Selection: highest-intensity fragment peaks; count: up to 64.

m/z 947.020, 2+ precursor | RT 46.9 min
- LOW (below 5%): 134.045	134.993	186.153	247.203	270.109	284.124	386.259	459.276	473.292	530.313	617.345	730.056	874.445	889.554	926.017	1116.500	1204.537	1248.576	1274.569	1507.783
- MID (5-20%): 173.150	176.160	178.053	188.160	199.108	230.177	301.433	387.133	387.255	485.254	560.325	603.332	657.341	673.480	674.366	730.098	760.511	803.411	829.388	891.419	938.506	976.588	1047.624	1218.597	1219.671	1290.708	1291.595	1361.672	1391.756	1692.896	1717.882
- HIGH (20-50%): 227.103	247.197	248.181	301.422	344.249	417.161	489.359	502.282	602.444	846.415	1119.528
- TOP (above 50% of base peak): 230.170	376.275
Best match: (+229.16)-R(+0.98)DTAGDASESALLK(+229.16)
Confidence: 90%
Mods: a TMT 6/10/11-plex tag on the N-terminus, citrullination on R1 and a TMT 6/10/11-plex tag on K14
Formula: C74[13C]8H139N19[15N]2O29
Share of listed intensity explained: 51%
Cleavages seen: 12 of 13
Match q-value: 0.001
Fragment matches:
230.170 → intact tag
376.275 → y1+
489.359 → y2+
502.282 → b2+
846.415 → b6+
602.444 → y3+
387.255 → b1+
1047.624 → y8+
485.254 → b2-NH3+
829.388 → b6-NH3+
760.511 → y5+
673.480 → y4+
1219.671 → y10+
938.506 → prec-NH3++
603.332 → b3+
976.588 → y7+
1290.708 → y11+
1391.756 → y12+
674.366 → b4+
657.341 → b4-NH3+
1291.595 → b11+
889.554 → y6+
1274.569 → b11-NH3+
1116.500 → b9-NH3+

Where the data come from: The origin of the sample is Mus musculus. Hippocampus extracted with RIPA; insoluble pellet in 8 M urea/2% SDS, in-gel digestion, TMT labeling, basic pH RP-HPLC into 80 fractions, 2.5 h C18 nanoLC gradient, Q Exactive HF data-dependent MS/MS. The sample: run type: fraction series; material: hippocampus; time: 12 months of age; extract: RIPA-insoluble fraction (8 M urea, 2% SDS); tmt mix: wild type and N40K transgenic; fraction: 28. Protease for the digest: trypsin. Measured on Q Exactive HF (HCD).